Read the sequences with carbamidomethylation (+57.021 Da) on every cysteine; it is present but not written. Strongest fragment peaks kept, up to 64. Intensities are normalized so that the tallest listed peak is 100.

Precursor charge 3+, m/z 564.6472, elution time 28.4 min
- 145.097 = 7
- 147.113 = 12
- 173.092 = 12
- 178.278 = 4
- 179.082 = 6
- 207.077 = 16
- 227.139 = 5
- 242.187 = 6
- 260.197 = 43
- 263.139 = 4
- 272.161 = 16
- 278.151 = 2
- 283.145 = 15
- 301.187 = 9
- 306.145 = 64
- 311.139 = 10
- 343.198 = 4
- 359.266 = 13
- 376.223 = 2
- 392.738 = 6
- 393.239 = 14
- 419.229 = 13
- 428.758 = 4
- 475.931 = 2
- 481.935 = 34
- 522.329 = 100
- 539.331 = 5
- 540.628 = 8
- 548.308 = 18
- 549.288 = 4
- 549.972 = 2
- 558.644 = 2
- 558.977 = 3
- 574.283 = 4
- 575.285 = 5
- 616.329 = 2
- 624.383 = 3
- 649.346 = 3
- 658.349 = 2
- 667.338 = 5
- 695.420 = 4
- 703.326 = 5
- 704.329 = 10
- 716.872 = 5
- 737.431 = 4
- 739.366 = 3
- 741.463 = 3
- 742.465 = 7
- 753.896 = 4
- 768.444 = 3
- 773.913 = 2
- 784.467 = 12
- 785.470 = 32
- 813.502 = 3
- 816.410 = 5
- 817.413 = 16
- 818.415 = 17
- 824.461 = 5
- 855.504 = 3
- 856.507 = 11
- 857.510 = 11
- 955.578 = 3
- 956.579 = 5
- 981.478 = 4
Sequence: TPRALPTMEAHQVIK, 99%
PTMs: none
Formula: C74H126N22O21S
Error: +0.5 ppm
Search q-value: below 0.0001
Neutral mass: 1690.920 Da
Peaks accounted for:
147.11 y1
260.20 y2
359.27 y3
624.38 y5
695.42 y6
824.46 y7
539.33 b5
737.43 b7
667.34 b12^2
716.87 b13^2
242.19 y2-H2O
558.64 parent-H2O^3
558.98 parent-NH3^3
Looks chimeric with: FYIEGSEPGK, charge 2, m/z 563.77; its peaks: y3 301.19, b2 311.14, y6 574.28, y7 703.33, y8 816.41

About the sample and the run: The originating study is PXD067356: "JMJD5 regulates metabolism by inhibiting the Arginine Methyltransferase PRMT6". Organisms in this study: Homo sapiens and Mus musculus. Proteins were subjected to digestion with trypsin. Which instrument and fragmentation? Orbitrap Fusion Lumos and HCD.